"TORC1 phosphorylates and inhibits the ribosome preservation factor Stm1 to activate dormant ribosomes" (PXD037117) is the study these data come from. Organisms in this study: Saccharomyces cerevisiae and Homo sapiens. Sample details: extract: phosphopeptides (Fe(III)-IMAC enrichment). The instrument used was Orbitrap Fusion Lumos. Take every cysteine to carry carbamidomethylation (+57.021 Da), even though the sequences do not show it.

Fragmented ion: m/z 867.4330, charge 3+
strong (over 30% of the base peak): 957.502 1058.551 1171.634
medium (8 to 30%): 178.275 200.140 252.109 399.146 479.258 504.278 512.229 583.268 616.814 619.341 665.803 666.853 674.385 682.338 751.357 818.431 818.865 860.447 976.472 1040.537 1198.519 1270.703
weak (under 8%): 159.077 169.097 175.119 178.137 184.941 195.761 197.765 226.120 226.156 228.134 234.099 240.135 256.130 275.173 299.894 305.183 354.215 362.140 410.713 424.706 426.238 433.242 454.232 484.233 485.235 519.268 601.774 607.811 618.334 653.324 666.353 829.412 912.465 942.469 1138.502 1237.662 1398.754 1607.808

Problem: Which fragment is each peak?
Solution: internal SA (159.077), y2-H2O (200.140), internal PQ (226.120), internal QV (228.134), b3-H2O (234.099), b3 (252.109), internal TPG (256.130), y3 (305.183), internal PQK (354.215), b4 (399.146), b9-H3PO4++ (424.706), y4 (433.242), internal PGEGI (454.232), y10++ (479.258), a5 (484.233), y5 (504.278), b5 (512.229), b6-CH4SO (519.268), b6 (583.268), b11++ (601.774), b12-H3PO4++ (616.814), b7-CH4SO (618.334), b12++ (665.803), b13-H3PO4++ (666.353), b13-H3PO4++ M+1 (666.853), y7 (674.385), b7 (682.338), b8-H3PO4 (751.357), y23+++ (829.412), y9 (860.447), y10 (957.502), b10-H3PO4 (976.472), y11-H2O (1040.537), y11 (1058.551), y12 (1171.634), y13 (1270.703), y14 (1398.754)

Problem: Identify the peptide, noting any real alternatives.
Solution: GGHM[+15.9949]IAVS[+79.9663]PQKQVITPGEGIAQSAK
ID confidence: 0.99
Alternatives: none close